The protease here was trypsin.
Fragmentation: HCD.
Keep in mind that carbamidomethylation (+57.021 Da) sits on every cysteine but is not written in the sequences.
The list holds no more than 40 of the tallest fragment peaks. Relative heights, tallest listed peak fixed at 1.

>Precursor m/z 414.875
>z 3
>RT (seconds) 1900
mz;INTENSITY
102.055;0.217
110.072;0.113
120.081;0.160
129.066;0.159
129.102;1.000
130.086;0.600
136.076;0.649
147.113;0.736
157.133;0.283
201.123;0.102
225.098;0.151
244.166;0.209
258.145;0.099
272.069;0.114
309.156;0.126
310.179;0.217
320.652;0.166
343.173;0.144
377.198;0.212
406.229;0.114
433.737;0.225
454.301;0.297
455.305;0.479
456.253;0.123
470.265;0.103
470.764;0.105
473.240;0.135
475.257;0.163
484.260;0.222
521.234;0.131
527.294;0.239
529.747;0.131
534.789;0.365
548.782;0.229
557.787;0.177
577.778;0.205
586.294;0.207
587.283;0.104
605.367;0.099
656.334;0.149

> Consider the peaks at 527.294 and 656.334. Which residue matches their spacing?
Taking the difference yields 129.040, in agreement with glutamate (E), residue mass 129.043.

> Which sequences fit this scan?
ALRADENYYK
Posterior probability: 99%

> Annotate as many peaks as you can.
102.055 -> imm E; 129.102 -> y1-H2O; 130.086 -> y1-NH3; 136.076 -> imm Y; 147.113 -> y1; 157.133 -> a2; 310.179 -> y2; 343.173 -> internal RAD; 473.240 -> y3; 521.234 -> y8-NH3++; 527.294 -> b5; 529.747 -> y8++; 577.778 -> y9-NH3++; 586.294 -> y9++; 587.283 -> y4; 656.334 -> b6

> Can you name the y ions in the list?
y1, y2, y3, y4, y8 and y9.

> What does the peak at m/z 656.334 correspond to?
The peak at m/z 656.334 belongs to b6, i.e. the first 6 residues (ALRADE), charge 1+.

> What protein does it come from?
Tyrosine-protein kinase SYK (SYK, P43405), residues 518 to 527.